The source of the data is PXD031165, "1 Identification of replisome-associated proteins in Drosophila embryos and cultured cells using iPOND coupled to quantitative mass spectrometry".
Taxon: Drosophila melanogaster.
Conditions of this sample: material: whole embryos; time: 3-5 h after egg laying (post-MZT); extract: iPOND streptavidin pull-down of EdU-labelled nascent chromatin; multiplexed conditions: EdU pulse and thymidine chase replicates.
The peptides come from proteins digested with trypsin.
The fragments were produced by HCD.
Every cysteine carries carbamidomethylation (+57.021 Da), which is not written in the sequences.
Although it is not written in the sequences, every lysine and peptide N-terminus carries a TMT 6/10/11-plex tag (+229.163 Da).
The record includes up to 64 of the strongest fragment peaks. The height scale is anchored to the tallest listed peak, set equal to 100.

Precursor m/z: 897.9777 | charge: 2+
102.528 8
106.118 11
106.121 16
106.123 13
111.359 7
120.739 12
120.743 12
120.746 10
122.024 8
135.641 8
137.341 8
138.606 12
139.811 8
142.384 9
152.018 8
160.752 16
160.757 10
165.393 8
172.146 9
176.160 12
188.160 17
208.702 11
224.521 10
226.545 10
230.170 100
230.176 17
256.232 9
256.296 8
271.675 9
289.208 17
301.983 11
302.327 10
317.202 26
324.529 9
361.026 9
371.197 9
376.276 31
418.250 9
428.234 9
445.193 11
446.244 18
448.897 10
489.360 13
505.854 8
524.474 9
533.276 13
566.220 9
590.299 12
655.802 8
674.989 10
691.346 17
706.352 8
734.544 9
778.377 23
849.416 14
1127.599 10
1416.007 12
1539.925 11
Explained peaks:
- 230.17: cleaved tag
- 376.28: y1
- 317.20: b1
- 778.38: b6
- 446.24: b2
- 289.21: a1
- 691.35: b5
- 849.42: b7
- 533.28: b3
- 489.36: y2
- 590.30: b4
- 428.23: b2-H2O
- 418.25: a2
Interpretation: SESGTSAQEEAIK
Probability correct: 0.99
Molecular formula: C69[13C]8H129N17[15N]2O29
Precursor mass error: -0.2 ppm
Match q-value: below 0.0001
Taxon: Drosophila melanogaster
Precursor neutral mass: 1793.941 Da
Order taken from the database: Q8-A11